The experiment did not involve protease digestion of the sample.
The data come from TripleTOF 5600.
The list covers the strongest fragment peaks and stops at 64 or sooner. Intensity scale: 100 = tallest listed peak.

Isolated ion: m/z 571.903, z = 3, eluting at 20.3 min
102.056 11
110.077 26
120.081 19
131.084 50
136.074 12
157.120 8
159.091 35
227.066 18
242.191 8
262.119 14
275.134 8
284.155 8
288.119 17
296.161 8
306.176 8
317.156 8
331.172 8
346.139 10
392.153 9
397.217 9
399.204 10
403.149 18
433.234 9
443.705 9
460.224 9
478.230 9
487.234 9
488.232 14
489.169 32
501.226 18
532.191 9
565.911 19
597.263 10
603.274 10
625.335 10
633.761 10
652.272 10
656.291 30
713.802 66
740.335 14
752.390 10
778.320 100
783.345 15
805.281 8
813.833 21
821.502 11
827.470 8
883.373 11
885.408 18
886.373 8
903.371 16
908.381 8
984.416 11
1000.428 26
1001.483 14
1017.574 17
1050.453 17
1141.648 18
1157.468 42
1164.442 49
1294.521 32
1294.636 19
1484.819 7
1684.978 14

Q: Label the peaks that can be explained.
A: 102.056: immonium E | 120.081: immonium F | 131.084: a2 | 136.074: immonium Y | 159.091: immonium W | 262.119: y2 | 288.119: b3 | 392.153: int EDF | 403.149: b4 | 443.705: y7++ | 488.232: int CRVE | 501.226: y8++ | 532.191: b5-H2O | 565.911: precursor-H2O+++ | 656.291: y10++ | 713.802: y11++ | 778.320: y12++ | 813.833: y13++ | 984.416: y8-NH3 | 1294.521: y10-NH3

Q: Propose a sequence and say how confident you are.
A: SAEDFYDCRVEHWG
Certainty: 99%

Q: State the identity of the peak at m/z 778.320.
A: Ion: y12++. m/z: 778.320. Corresponds to the last 12 residues (EDFYDCRVEHWG), charge 2+.